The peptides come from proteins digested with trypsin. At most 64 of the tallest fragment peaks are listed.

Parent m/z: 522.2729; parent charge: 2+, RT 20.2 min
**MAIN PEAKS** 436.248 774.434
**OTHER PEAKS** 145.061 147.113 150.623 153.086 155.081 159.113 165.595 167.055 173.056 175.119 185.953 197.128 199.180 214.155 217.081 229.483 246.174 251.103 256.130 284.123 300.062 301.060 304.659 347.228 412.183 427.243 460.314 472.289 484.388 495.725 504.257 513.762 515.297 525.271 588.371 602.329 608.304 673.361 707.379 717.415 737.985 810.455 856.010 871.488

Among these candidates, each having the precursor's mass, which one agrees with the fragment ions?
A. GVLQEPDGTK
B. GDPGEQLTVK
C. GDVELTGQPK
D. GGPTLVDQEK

B fits best. b and y ions with a match: 1 for A, 9 for B, 4 for C and 1 for D.

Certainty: 0.99
Peak labels: 436.248 y8++, 774.434 y7, 871.488 y8, 147.113 y1, 427.243 y8-H2O++, 284.123 int PGE, 717.415 y6, 412.183 int PGEQ, 588.371 y5, 155.081 int PG, 173.056 b2, 513.762 parent-NH3++, 347.228 y3, 525.271 int PGEQL, 460.314 y4, 145.061 a2